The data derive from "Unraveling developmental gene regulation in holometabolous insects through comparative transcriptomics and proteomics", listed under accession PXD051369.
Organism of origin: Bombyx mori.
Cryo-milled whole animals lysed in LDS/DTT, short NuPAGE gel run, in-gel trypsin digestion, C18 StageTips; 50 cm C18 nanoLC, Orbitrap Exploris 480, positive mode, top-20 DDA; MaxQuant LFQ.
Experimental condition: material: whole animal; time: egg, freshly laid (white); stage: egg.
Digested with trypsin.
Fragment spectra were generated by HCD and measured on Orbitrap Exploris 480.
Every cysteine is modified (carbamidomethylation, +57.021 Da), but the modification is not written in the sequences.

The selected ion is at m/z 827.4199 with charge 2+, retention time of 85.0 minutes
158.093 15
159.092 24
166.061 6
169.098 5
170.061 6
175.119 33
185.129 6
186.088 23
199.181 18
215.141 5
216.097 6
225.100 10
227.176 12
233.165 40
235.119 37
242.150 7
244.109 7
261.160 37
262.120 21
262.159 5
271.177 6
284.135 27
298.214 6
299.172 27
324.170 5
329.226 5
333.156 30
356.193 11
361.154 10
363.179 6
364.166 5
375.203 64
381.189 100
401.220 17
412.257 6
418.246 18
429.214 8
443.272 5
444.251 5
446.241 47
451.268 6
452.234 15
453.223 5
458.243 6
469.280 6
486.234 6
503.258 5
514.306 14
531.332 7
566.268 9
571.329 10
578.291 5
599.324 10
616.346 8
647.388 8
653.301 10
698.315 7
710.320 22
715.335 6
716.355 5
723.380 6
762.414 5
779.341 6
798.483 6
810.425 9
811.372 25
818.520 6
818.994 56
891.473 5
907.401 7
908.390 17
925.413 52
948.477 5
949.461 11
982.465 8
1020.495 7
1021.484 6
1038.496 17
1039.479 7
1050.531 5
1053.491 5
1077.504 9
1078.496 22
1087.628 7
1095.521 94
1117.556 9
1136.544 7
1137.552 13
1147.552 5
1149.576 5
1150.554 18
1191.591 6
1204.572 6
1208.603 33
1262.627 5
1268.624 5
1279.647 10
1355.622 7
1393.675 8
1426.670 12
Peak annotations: 284.14 y2, 381.19 y3, 566.27 y5, 653.30 y6, 710.32 y7, 811.37 y8, 925.41 y9, 1038.50 y10, 1095.52 y11, 1208.60 y12, 1279.65 y13, 1393.68 y14, 261.16 b2, 375.20 b3, 446.24 b4, 616.35 b6, 363.18 y3-H2O, 364.17 y3-NH3, 907.40 y9-H2O, 908.39 y9-NH3, 1020.50 y10-H2O, 1077.50 y11-H2O, 1078.50 y11-NH3, 429.21 b4-NH3, 599.32 b6-NH3, 233.17 a2, 418.25 a4, 158.09 internal NA-CO, 169.10 internal AP, 185.13 internal AL, 186.09 internal NA, 216.10 internal NT, 235.12 internal PH, 242.15 internal ALG, 262.12 internal FN, 299.17 internal NAL, 333.16 internal FNA, 356.19 internal NALG
Top hit: LFNALGINTGSNAPHQ
Chance of being right: 0.99
Modifications: none; Chemical formula: C72H112N22O23; Calculated monoisotopic mass: 1652.8271 Da; Mass error: -1.1 ppm; Matched intensity: 62%; Backbone bonds with an ion: 12 of 15; Precursor neutral mass: 1652.825 Da